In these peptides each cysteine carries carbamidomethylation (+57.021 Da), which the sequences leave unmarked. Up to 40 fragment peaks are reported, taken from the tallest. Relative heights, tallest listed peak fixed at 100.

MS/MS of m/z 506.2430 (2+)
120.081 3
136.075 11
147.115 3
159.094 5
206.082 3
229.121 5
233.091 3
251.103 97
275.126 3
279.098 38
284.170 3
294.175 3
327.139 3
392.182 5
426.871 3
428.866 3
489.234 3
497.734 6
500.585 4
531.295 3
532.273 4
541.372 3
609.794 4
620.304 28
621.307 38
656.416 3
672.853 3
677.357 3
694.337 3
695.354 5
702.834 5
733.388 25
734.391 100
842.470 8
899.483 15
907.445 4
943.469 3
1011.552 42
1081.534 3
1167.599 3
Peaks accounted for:
147.115  y_1 +K
620.304  y_5
733.388  y_6 +I
279.098  b_2 +DY
392.182  b_3 +I
251.103  a_2
497.734  precursor-NH3²⁺
489.234  internal-YIDP
120.081  imm. F
136.075  imm. Y
Possible peptides:
- DYIDPNFK [moderate]
Observed mass: 1010.471 Da

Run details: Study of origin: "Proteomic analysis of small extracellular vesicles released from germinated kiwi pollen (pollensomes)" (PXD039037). In terms of species, the sample is from Actinidia chinensis. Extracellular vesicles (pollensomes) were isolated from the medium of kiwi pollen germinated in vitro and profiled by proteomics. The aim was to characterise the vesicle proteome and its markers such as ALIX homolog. EVs pelleted by ultracentrifugation (100000 g) from germination medium, lysed in RIPA, S-trap trypsin digestion, RP-HPLC (C18 microflow) on TripleTOF 6600+, data-dependent acquisition (Top 30). Sample conditions: material: extracellular vesicles from pollen; treatment: germinated pollen; medium: germination medium (10% sucrose, boric acid, calcium nitrate). Proteins were proteolysed with trypsin. The experiment used TripleTOF 6600 as its mass spectrometer.